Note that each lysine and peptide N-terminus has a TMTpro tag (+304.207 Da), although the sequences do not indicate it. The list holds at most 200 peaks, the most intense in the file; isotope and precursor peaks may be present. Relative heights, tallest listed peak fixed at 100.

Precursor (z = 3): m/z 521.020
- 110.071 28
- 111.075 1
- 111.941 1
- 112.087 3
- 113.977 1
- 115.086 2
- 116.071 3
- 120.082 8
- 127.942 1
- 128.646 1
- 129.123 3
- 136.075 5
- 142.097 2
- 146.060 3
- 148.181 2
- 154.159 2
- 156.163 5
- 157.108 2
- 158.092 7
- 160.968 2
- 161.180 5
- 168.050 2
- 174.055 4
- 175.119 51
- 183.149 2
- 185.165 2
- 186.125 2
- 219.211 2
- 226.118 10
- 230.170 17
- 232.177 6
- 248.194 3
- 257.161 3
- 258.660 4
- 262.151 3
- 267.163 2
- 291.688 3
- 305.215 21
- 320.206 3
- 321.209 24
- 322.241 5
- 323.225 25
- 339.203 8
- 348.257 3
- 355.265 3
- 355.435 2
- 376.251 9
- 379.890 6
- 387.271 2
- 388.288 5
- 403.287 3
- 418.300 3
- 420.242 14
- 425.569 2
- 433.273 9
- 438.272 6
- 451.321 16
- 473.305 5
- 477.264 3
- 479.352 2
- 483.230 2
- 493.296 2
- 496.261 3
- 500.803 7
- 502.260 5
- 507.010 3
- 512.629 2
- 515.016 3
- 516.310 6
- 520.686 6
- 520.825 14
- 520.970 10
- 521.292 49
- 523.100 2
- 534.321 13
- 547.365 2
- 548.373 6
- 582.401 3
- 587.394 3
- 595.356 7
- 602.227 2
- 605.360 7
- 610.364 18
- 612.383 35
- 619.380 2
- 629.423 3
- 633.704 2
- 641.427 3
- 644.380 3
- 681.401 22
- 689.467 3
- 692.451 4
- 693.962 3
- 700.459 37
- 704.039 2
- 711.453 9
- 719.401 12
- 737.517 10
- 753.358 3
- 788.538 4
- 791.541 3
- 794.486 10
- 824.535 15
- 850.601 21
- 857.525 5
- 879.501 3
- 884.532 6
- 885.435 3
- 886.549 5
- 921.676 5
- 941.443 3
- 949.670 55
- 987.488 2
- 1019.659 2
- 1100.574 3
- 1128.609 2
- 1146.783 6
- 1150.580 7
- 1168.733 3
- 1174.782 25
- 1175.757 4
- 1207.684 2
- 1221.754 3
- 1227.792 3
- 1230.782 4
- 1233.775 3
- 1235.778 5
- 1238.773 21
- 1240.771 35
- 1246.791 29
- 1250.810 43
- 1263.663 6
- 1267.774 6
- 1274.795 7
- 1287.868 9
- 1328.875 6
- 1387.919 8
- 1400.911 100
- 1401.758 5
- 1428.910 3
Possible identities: {"KLVPQLVR": 0.99}
Modified residues: only the fixed ones
Formula: C60[13C]14H131N15[15N]4O16
Intensity explained: 25%
Cleavages seen: 6 of 7
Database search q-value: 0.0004
Protein: AP-1 complex subunit gamma-1 (Ap1g1, P22892)
Location: 214-221
Taxon: Mus musculus
Residues whose order the peaks leave open: P4-Q5
Assignments:
y1 175.119
y3 387.271
y5 612.383
y6 711.453
y7 824.535
b1 737.517
b2 850.601
b3 949.670
b5 1174.782
b6 1287.868
y1-H2O 157.108
y1-NH3 158.092
y2-NH3 257.161
y5-NH3 595.356
a3 921.676
a5 1146.783
parent-H2O+++ 515.016
int. PQL 339.203
int. LVPQ 438.272
R-NH3 immonium 112.087
whole tag 305.215

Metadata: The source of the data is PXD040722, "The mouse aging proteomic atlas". The sample was prepared from Mus musculus. The peptides come from proteins digested with trypsin. Acquisition instrument: Orbitrap Fusion Lumos.